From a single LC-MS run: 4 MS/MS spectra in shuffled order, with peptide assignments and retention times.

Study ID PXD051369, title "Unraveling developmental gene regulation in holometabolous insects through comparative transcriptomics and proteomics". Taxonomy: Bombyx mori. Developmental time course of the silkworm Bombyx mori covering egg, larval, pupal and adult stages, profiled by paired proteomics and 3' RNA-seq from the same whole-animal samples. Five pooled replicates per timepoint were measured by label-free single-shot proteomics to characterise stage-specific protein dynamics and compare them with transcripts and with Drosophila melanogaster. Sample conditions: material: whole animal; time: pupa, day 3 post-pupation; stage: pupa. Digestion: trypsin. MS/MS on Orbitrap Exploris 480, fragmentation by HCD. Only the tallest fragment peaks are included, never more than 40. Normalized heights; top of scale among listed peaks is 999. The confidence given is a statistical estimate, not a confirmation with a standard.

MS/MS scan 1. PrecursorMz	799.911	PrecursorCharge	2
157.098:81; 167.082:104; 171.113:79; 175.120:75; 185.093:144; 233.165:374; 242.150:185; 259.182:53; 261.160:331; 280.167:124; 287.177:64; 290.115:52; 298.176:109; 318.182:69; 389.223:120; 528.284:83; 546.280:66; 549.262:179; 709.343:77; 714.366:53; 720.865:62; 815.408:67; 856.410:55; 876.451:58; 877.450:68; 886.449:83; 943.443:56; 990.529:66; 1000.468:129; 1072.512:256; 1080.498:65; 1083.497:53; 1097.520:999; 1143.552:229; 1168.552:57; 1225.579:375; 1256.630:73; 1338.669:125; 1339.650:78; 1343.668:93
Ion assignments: 175.120 (y1) | 546.280 (y4) | 709.343 (y5) | 856.410 (y6) | 943.443 (y7) | 1000.468 (y8) | 1097.520 (y9) | 549.262 (y9^2+) | 1168.552 (y10) | 1225.579 (y11) | 1338.669 (y12) | 261.160 (b2) | 1080.498 (y9-17) | 233.165 (a2) | 171.113 (internal IG) | 242.150 (internal IGA) | 318.182 (internal FIG)
Match: LFIGAPGSFYWQGR
Probability correct: 99%
Other possibilities: nothing close
Further peaks fit a co-eluting peptide: SAPSLAGEATWSFFK/2 at m/z 799.90, with 528.284 (y4) | 714.366 (y5) | 815.408 (y6) | 886.449 (y7) | 1072.512 (y9) | 1143.552 (y10) | 1256.630 (y11) | 1343.668 (y12)
RT (min): 106.1

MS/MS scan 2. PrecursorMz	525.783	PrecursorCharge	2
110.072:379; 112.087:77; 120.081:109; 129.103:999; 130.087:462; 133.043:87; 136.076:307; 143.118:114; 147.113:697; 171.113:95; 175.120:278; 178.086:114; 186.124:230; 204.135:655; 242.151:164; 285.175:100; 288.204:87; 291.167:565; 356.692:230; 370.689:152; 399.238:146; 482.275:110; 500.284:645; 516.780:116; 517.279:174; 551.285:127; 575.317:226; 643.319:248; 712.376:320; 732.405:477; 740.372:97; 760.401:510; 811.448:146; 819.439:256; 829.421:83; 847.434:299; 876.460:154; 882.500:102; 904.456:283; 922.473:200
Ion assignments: 147.113 (y1) | 204.135 (y2) | 291.167 (y3) | 551.285 (y5) | 399.238 (b3) | 500.284 (b4) | 760.401 (b6) | 847.434 (b7) | 904.456 (b8) | 129.103 (y1-18) | 130.087 (y1-17) | 186.124 (y2-18) | 482.275 (b4-18) | 829.421 (b7-18) | 732.405 (a6) | 819.439 (a7) | 876.460 (a8) | 516.780 (p-18^2+) | 112.087 (imm. R-17) | 136.076 (imm. Y)
Match: RLETPYSGK
Probability correct: 99%
Other possibilities: nothing close
RT (min): 32.9

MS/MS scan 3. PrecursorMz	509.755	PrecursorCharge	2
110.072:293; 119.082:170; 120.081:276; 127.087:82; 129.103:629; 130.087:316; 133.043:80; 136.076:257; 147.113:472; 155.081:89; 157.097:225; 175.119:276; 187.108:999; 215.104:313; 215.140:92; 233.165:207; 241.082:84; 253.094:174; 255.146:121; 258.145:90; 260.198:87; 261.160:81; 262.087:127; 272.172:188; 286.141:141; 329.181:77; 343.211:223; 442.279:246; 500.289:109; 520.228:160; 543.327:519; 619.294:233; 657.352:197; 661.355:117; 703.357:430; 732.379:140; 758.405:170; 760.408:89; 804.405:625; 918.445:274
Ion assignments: 175.119 (y1) | 272.172 (y2) | 343.211 (y3) | 442.279 (y4) | 543.327 (y5) | 703.357 (y6) | 804.405 (y7) | 215.104 (b2) | 255.146 (y2-17) | 187.108 (a2) | 262.087 (internal TC(+57.02)) | 133.043 (imm. C(cam))
Match: DVTC(+57.02)TVAPR
Probability correct: 99%
Other possibilities: nothing close
RT (min): 38.7

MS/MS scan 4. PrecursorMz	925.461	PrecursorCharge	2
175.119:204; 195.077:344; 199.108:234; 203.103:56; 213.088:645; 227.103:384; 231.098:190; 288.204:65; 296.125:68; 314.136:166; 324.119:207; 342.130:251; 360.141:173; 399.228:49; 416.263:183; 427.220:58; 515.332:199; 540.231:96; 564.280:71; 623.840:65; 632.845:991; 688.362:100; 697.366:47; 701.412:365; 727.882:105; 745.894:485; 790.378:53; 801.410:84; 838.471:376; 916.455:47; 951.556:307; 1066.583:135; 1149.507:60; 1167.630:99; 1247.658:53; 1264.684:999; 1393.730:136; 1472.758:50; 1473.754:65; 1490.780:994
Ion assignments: 175.119 (y1) | 288.204 (y2) | 416.263 (y3) | 515.332 (y4) | 701.412 (y5) | 838.471 (y6) | 951.556 (y7) | 1066.583 (y8) | 1167.630 (y9) | 1264.684 (y10) | 632.845 (y10^2+) | 1393.730 (y11) | 697.366 (y11^2+) | 1490.780 (y12) | 745.894 (y12^2+) | 231.098 (b2) | 360.141 (b3) | 1149.507 (b10) | 1247.658 (y10-17) | 623.840 (y10-18^2+) | 688.362 (y11-18^2+) | 1472.758 (y12-18) | 1473.754 (y12-17) | 801.410 (y13-18^2+) | 213.088 (b2-18) | 342.130 (b3-18) | 203.103 (a2) | 916.455 (p-18^2+) | 199.108 (internal PT) | 227.103 (internal EP) | 296.125 (internal PTD-18) | 314.136 (internal PTD) | 427.220 (internal PTDL) | 540.231 (internal PEPTD) | 564.280 (internal PTDLH)
Match: (+42.01)-STEPEPTDLHWVQLR
Probability correct: 99%
Other possibilities: nothing close
RT (min): 95.5